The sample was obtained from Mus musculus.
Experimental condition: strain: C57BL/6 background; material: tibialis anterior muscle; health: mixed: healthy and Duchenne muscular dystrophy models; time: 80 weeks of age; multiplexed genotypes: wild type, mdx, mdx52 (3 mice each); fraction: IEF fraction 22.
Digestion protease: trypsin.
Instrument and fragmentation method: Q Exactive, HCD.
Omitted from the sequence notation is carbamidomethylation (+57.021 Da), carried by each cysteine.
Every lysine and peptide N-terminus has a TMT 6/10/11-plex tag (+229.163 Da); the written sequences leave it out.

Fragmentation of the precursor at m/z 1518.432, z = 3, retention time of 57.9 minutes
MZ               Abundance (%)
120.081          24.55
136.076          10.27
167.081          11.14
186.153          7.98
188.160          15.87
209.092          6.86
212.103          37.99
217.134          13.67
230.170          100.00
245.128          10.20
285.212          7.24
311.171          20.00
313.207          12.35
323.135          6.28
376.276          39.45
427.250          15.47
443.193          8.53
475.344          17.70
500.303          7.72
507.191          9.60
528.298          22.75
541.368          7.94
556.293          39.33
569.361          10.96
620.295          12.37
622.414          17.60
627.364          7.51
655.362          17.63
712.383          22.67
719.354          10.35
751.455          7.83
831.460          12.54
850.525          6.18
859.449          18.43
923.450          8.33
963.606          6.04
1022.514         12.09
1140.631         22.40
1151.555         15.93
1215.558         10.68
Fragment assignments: 376.28 y1 +K, 475.34 y2 +V, 622.41 y3 +F, 751.46 y4 +E, 850.53 y5 +V, 963.61 y6 +L, 1140.63 y15++, 620.30 b3 +M(ox)NE, 719.35 b4 +V, 923.45 b6 +GF, 1215.56 b8 +YE, 427.25 b2-CH4SO, 556.29 b3-CH4SO, 655.36 b4-CH4SO, 712.38 b5-CH4SO, 859.45 b6-CH4SO, 1022.51 b7-CH4SO, 1151.56 b8-CH4SO, 311.17 internal PNV, 507.19 internal PFM(ox)D, 569.36 internal PNK, 120.08 Imm-F, 136.08 Imm-Y, 230.17 cleaved tag
Ranked matches:
* M(ox)NEVGFYEPFM(ox)DEPNVIPNKPYTEEELVEFVK, probability 0.90
Calculated mass: 4552.2678 Da | Share of listed intensity explained: 71% | Backbone bonds with an ion: 11 of 31 | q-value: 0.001 | Neutral mass: 4552.274 Da | Order taken from the database: M1-E3, G5-F6, Y7-E8, P9-I17, P18-E26